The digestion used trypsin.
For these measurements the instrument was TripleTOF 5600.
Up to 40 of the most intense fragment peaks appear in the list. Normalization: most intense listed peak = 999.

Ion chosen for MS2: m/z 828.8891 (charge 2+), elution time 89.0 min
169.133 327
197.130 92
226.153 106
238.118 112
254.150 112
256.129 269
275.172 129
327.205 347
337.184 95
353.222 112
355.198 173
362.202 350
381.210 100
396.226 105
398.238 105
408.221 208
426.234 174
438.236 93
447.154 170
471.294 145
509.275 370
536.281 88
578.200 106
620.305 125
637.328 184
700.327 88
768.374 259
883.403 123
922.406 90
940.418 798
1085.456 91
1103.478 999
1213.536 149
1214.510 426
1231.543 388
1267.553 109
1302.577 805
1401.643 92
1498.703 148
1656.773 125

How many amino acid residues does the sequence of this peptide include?
16 amino acid residues.

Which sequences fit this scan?
TGPVAQYGDMQFSGAK
Posterior probability: 99%
Other contenders: nothing close

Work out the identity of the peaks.
169.133 is internal-PV-CO, 197.130 is internal-PV, 238.118 is b3-H2O+, 254.150 is internal-GPV, 256.129 is b3+, 275.172 is y3+, 327.205 is a4+, 337.184 is b4-H2O+, 355.198 is b4+, 362.202 is y4+, 396.226 is internal-PVAQ, 398.238 is a5+, 408.221 is b5-H2O+, 426.234 is b5+, 509.275 is y5+, 536.281 is b6-H2O+, 620.305 is y6-NH3+, 637.328 is y6+, 700.327 is b7-NH3+, 768.374 is y7+, 883.403 is y8+, 922.406 is y9-H2O+, 940.418 is y9+, 1085.456 is y10-H2O+, 1103.478 is y10+, 1213.536 is y11-H2O+, 1214.510 is y11-NH3+, 1231.543 is y11+, 1302.577 is y12+, 1401.643 is y13+, 1498.703 is y14+, 1656.773 is precursor+

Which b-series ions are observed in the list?
b3, b4 and b5.